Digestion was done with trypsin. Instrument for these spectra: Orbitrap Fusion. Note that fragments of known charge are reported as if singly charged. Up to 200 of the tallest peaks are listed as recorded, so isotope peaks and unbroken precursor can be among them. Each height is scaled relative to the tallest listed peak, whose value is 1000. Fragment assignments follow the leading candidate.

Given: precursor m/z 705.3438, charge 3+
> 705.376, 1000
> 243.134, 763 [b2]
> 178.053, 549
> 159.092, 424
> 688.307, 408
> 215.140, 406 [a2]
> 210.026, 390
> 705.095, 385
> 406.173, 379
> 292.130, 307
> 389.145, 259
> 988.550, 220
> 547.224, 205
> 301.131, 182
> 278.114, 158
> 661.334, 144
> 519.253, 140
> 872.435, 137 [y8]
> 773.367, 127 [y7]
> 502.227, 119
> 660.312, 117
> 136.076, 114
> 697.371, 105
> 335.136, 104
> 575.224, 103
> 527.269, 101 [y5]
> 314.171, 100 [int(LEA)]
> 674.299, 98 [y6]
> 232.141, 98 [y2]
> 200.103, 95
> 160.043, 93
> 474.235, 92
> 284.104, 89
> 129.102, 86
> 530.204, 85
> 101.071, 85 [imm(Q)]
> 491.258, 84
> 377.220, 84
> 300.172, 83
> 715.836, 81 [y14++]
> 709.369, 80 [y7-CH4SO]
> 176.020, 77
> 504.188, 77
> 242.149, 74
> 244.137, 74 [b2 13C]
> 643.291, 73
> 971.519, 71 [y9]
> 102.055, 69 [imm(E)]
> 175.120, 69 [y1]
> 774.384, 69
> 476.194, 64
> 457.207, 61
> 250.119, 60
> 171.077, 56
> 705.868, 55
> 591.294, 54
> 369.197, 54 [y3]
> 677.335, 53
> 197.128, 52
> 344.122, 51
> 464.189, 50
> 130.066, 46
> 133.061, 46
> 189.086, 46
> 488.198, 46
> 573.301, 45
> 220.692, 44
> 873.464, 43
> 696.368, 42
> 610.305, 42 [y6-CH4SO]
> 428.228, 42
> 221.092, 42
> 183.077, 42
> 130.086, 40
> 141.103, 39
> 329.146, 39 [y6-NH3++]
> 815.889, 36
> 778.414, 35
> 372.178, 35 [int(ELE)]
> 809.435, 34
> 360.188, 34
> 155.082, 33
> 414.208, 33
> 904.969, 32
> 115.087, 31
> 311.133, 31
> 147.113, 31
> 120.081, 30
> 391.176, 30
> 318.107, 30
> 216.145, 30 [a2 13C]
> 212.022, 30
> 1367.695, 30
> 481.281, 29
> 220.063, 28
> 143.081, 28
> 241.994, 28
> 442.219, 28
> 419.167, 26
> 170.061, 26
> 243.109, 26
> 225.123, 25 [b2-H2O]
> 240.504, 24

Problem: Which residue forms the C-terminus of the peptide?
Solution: R = arginine.

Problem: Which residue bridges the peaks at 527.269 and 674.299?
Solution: Subtraction gives 147.030, which matches the residue mass of methionine (M) with oxidation (147.035).

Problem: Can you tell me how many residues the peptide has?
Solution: 20 residues.

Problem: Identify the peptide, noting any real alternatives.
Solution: IELEAQASDADVVVM(+15.99)GTHGR
Probability correct: 99%
Close rivals: none

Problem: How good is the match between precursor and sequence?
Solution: The error is -0.7 ppm relative to the theoretical m/z of 705.3443.

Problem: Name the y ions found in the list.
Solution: y1, y2, y3, y5, y6, y7, y8, y9 and y14.

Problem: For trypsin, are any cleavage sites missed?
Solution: None.

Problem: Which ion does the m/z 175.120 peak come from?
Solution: The ion y1 gives the peak at m/z 175.120; it corresponds to the last residue (R), charge 1+.